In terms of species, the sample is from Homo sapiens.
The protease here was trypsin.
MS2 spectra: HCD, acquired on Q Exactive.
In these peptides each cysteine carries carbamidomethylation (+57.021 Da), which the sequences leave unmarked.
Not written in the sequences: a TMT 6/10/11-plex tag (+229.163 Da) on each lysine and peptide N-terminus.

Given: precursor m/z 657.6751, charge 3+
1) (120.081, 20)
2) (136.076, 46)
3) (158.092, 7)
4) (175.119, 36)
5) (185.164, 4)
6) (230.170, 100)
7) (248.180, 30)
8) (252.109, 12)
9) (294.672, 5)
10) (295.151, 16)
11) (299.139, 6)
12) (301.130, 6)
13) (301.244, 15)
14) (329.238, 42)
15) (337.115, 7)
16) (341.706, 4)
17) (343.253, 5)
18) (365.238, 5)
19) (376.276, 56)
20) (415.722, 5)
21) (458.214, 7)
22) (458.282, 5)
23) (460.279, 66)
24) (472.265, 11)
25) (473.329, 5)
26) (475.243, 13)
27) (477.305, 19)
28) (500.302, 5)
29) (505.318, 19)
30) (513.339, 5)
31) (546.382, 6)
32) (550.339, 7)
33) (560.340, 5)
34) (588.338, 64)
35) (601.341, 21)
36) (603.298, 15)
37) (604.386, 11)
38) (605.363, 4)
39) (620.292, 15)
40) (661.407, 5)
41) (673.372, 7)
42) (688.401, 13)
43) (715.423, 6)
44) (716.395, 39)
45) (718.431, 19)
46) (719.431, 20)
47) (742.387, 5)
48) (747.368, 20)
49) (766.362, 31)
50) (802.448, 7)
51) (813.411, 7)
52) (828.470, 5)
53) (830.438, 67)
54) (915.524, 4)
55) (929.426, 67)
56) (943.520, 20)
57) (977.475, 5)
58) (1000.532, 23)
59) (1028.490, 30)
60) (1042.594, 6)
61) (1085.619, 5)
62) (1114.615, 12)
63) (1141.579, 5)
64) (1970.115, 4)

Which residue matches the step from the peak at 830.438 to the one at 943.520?
Subtraction gives 113.082, which matches the residue mass of leucine or isoleucine (L/I) (113.084).

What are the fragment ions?
* 136.076 = Imm-Y
* 158.092 = y1-NH3
* 175.119 = y1
* 230.170 = intact tag
* 295.151 = y2-NH3
* 301.130 = int YH
* 301.244 = a1
* 329.238 = b1
* 458.214 = y3-NH3
* 460.279 = b2
* 475.243 = y3
* 560.340 = a3
* 588.338 = b3
* 603.298 = y4
* 688.401 = a4
* 716.395 = b4
* 766.362 = y5
* 802.448 = a5
* 813.411 = b5-NH3
* 830.438 = b5
* 915.524 = a6
* 929.426 = y6
* 943.520 = b6
* 1028.490 = y7
* 1042.594 = b7
* 1141.579 = y8

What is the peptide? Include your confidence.
VMQQNLVYYQYHR
ID confidence: confident
Likely also present: IEEINNGLHNVEK, 3+, precursor 656.37. Ions: y1 376.276, y2 505.318, b3 601.341, y3 604.386, y4 718.431, b5 828.470